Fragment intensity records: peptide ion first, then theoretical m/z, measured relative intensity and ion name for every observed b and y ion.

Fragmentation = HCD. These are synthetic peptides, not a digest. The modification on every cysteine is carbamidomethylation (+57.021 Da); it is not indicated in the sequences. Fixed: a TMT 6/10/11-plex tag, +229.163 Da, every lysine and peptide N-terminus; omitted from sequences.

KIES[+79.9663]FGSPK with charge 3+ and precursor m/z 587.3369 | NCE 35
237.168; 14 "y2 2+"
294.218; 37 "b1 2+"
350.760; 34 "b2 2+"
376.276; 25 "y1"
415.281; 83 "b3 2+"
473.328; 100 "y2"
560.361; 68 "y3"
600.825; 7 "b6 2+"
617.382; 33 "y4"
764.450; 33 "y5"
829.555; 6 "b3"

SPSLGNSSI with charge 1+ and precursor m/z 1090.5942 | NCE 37
219.134; 3 "y2"
306.166; 2 "y3"
317.202; 100 "b1"
414.255; 3 "b2"
477.230; 1 "y5"
501.287; 56 "b3"
614.371; 22 "b4"
671.393; 17 "b5"
774.399; 10 "y8"
785.435; 18 "b6"
872.468; 7 "b7"
959.500; 4 "b8"

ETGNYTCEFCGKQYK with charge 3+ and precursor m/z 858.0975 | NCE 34
359.213; 67 "b1"
376.276; 100 "y1"
539.339; 33 "y2"
621.357; 33 "y6 2+"
631.325; 33 "b4"
667.398; 67 "y3"
694.892; 33 "y7 2+"
839.428; 33 "y9 2+"
1107.540; 33 "y14 2+"

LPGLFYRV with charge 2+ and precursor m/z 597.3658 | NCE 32
118.086; 1 "y1"
274.187; 2 "y2"
343.254; 100 "b1"
426.242; 3 "y7 2+"
437.251; 2 "y3"
440.307; 2 "b2"
497.328; 4 "b3"
538.826; 20 "b7 2+"
584.319; 2 "y4"
610.413; 21 "b4"
697.403; 1 "y5"
754.425; 3 "y6"
757.481; 21 "b5"
851.477; 96 "y7"
920.544; 7 "b6"

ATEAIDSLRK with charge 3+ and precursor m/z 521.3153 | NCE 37
301.207; 9 "b1"
323.234; 3 "y3 2+"
366.750; 100 "y4 2+"
376.276; 21 "y1"
402.255; 4 "b2"
424.264; 3 "y5 2+"
480.806; 1 "y6 2+"
516.324; 14 "y7 2+"
531.298; 22 "b3"
580.845; 3 "y8 2+"
593.835; 7 "b9 2+"
602.335; 40 "b4"
631.369; 11 "y9 2+"
732.493; 2 "y4"
830.446; 44 "b6"
847.520; 2 "y5"
917.478; 6 "b7"
960.604; 2 "y6"
1030.562; 1 "b8"
1031.641; 2 "y7"

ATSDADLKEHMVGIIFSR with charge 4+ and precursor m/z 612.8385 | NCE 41
175.119; 18 "y1"
262.151; 6 "y2"
301.207; 11 "b1"
402.255; 6 "b2"
409.219; 13 "y3"
489.287; 6 "b3"
509.612; 15 "b10 3+"
522.303; 16 "y4"
553.292; 5 "b11 3+"
604.314; 39 "b4"
605.322; 15 "b13 3+"
630.864; 55 "b8 2+"
635.388; 7 "y5"
675.351; 9 "b5"
692.409; 52 "y6"
695.385; 100 "b9 2+"
763.914; 12 "b10 2+"
790.378; 46 "b6"
903.462; 3 "b7"
907.480; 2 "b13 2+"
922.518; 21 "y8"
1188.619; 2 "y10"

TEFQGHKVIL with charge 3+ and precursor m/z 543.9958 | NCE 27
419.789; 40 "y5 2+"
448.300; 20 "y6 2+"
460.260; 30 "b2"
465.238; 100 "b6 2+"
585.863; 10 "y8 2+"
607.329; 20 "b3"
643.867; 30 "b7 2+"
693.401; 10 "b8 2+"
701.512; 30 "y4"
735.387; 20 "b4"
792.409; 30 "b5"
895.593; 10 "y6"

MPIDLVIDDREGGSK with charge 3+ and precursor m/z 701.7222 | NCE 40
361.211; 79 "b1"
376.276; 16 "y1"
431.751; 59 "y6 2+"
458.263; 5 "b2"
463.308; 7 "y2"
489.264; 100 "y7 2+"
520.329; 10 "y3"
546.778; 5 "y8 2+"
571.348; 8 "b3"
577.351; 31 "y4"
603.320; 5 "y9 2+"
652.854; 5 "y10 2+"
686.374; 72 "b4"
699.387; 2 "b10 2+"
706.393; 27 "y5"
709.396; 40 "y11 2+"
766.910; 11 "y12 2+"
799.459; 30 "b5"
862.494; 6 "y6"
871.978; 64 "y14 2+"
898.527; 16 "b6"
977.521; 8 "y7"
1011.611; 4 "b7"
1092.548; 4 "y8"
1126.638; 9 "b8"
1205.632; 6 "y9"
1241.665; 3 "b9"
1304.701; 3 "y10"
1417.785; 3 "y11"
1532.812; 3 "y12"